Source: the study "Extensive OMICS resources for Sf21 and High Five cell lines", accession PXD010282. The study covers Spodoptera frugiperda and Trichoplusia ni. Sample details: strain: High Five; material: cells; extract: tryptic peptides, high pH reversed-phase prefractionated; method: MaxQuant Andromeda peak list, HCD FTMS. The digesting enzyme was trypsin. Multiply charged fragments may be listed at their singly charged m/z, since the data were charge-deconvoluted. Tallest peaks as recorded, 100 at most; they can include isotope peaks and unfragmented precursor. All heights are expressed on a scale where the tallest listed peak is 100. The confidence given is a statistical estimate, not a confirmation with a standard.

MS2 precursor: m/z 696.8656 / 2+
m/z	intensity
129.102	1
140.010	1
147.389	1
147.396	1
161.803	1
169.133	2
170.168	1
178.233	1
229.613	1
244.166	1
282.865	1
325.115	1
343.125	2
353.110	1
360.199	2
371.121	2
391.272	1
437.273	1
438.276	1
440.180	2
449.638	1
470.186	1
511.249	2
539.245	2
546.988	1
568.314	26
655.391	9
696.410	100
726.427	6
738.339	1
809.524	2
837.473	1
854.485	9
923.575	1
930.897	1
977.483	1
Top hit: (-17.03)-QSSGPVQAPVVGQR
Probability: 90%
Molecular formula: C59H97N19O20 | Calculated monoisotopic mass: 1391.7157 Da | Intensity explained: 20% | Cleavages seen: 6 of 13 | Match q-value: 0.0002
Labelled peaks:
360.199: y3
655.391: y6
726.427: y7
854.485: y8
343.125: b4
440.180: b5
539.245: b6
738.339: b8
325.115: b4-18
511.249: a6